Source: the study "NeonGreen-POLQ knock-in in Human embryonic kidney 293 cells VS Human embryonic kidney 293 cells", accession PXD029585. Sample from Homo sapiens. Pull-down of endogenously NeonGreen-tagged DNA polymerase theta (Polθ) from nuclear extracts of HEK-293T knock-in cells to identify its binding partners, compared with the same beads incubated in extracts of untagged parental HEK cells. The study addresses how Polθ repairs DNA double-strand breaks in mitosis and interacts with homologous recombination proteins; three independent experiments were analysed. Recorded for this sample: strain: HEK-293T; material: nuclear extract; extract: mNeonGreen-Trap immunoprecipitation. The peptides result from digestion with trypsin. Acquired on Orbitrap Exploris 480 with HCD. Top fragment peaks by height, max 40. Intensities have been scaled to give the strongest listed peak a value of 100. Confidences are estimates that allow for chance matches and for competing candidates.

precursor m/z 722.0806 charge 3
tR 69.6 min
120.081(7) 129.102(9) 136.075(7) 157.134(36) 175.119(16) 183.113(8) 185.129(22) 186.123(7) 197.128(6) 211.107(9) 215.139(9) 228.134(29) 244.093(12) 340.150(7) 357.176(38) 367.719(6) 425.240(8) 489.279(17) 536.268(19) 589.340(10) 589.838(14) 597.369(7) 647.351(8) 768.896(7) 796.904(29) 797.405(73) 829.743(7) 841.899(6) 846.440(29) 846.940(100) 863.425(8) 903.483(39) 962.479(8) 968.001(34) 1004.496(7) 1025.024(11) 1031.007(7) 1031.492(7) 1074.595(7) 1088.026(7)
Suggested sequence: RLDLVHTAALMLDKNNLVK (90%)
Molecular formula: C95H166N28O27S; Matched intensity: 12%; Bond coverage: 5 of 18; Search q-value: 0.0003; Protein: U5 small nuclear ribonucleoprotein 200 kDa helicase (SNRNP200, O75643); Protein positions: 953-971; Order not shown by the fragments: R1-V5, T7-A9, M11-N16, L17-K19
Annotated peaks: 903.483 is b16++, 489.279 is b9++, 129.102 is y1-H2O, 597.369 is b5, 1074.595 is y9, 367.719 is b6++